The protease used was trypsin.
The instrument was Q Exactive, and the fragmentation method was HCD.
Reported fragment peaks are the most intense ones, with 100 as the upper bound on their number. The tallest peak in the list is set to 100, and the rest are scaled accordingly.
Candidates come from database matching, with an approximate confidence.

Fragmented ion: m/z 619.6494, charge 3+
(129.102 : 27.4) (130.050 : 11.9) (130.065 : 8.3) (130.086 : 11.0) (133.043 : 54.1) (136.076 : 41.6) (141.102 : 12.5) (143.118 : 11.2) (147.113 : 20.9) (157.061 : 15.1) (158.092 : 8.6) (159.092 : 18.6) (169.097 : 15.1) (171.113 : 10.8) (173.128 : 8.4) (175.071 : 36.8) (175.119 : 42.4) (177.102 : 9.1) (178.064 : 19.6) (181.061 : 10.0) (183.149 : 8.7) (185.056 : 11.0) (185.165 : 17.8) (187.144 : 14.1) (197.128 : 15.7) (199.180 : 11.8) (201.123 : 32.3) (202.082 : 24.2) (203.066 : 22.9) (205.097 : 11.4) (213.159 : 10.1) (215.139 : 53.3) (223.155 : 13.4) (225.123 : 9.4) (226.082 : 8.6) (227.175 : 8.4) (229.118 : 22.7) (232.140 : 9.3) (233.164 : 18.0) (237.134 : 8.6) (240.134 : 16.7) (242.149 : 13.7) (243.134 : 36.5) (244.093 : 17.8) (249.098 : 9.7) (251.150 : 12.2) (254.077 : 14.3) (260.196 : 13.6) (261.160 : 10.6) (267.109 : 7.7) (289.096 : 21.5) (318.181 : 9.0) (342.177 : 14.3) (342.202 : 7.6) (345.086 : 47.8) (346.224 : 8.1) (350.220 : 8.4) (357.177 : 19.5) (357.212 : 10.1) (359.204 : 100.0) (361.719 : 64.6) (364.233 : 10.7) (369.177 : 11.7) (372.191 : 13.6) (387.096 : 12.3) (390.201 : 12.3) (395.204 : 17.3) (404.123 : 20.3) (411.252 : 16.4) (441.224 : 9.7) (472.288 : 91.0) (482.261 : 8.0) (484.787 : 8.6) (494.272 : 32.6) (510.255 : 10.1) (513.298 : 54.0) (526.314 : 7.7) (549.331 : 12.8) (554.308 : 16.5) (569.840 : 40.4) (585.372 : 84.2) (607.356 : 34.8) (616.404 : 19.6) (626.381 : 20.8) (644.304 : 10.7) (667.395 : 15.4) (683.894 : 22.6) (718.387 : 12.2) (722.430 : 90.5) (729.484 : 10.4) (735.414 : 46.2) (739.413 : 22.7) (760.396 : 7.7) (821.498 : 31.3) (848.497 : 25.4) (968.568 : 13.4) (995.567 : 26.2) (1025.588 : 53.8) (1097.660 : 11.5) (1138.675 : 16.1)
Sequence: DSC(+57.02)QDLLGFVHIIPSR
P(correct): 99%
Mods: carbamidomethylation on C3; Molecular formula: C81H129N23O25S; Share of listed intensity explained: 56%; Bonds covered: 12 of 15; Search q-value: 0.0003; Neutral mass: 1855.926 Da
What each peak is:
ion	m/z
imm C(cam)	133.043
LG-CO internal	143.118
y1-NH3	158.092
LG internal	171.113
a2	175.071
y1	175.119
b2-H2O	185.056
LL-CO internal	199.180
DL-CO internal	201.123
b2	203.066
HI-CO internal	223.155
LL internal	227.175
DL internal	229.118
VH internal	237.134
QD internal	244.093
HI internal	251.150
C(+57.02)Q internal	289.096
LGF internal	318.181
y3-NH3	342.177
DLL internal	342.202
b3-H2O	345.086
VHI internal	350.220
QDL internal	357.177
y3	359.204
y6++	361.719
HII internal	364.233
C(+57.02)QD internal	404.123
y7++	411.252
GFVH internal	441.224
y4	472.288
y8++	484.787
y9++	513.298
y10++	569.840
y5	585.372
y11++	626.381
y12++	683.894
y6	722.430
y13-NH3++	739.413
y7	821.498
y8	968.568
y9	1025.588
y10	1138.675
Looks chimeric with: FGGTLANVPAAELGSIVIK (3+, m/z 619.69): y1 147.113, b2 205.097, y2 260.196, y6 616.404, y7 729.484, b8 760.396, y11 1097.660